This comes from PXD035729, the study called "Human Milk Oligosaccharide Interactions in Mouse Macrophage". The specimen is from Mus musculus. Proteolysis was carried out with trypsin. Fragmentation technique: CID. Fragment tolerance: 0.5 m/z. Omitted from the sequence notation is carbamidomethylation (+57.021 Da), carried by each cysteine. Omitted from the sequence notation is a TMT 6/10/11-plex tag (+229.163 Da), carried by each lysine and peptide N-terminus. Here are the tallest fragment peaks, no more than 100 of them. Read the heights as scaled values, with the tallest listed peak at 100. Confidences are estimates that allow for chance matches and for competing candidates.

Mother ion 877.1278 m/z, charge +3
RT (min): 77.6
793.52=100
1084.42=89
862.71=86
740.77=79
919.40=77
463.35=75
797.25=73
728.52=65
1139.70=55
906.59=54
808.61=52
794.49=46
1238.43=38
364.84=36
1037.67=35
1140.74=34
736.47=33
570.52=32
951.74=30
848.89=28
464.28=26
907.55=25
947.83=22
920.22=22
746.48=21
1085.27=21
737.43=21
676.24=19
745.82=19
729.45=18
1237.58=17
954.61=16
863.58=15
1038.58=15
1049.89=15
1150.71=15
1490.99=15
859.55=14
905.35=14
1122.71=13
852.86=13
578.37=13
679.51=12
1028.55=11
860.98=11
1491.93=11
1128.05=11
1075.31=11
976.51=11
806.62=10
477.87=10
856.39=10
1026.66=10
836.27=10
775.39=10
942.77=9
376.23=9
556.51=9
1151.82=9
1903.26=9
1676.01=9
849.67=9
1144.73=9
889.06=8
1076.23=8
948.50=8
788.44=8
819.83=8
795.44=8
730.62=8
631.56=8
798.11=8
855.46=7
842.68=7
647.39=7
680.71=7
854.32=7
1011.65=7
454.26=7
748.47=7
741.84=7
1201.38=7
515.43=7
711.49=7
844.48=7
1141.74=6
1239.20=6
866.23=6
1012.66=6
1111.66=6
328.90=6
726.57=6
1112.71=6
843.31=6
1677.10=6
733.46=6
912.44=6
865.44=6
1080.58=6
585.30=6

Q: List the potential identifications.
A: {"LNRDPEGQPGGELMLGGTDSK": "almost certain"}

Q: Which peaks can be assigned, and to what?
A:
364.84 → b4 2+
376.23 → y1
463.35 → y2
464.28 → y2 M+1
477.87 → b6 2+
570.52 → b8 2+
578.37 → y3
631.56 → y10-H2O 2+
647.39 → b10 2+
676.24 → b11 2+
679.51 → y4
711.49 → b4-NH3
728.52 → b4
729.45 → b4 M+1
736.47 → y5
740.77 → b12 2+
745.82 → y13 2+
793.52 → y6
794.49 → y6 M+1
797.25 → b13 2+
862.71 → b14 2+
906.59 → y7
907.55 → y7 M+1
919.40 → b15 2+
942.77 → y17-H2O 2+
947.83 → b16 2+
951.74 → y17 2+
954.61 → b6
1011.65 → b7
1026.66 → b18 2+
1037.67 → y8
1038.58 → y8 M+1
1075.31 → b19-H2O 2+
1084.42 → b19 2+
1111.66 → a8
1122.71 → b8-NH3
1128.05 → b20 2+
1139.70 → b8
1140.74 → b8 M+1
1150.71 → y9
1151.82 → y9 M+1
1490.99 → y13
1491.93 → y13 M+1
1676.01 → y15
1677.10 → y15 M+1

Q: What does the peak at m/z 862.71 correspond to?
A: The ion b14 2+ gives the peak at m/z 862.71; it corresponds to the first 14 residues (LNRDPEGQPGGELM), charge 2+.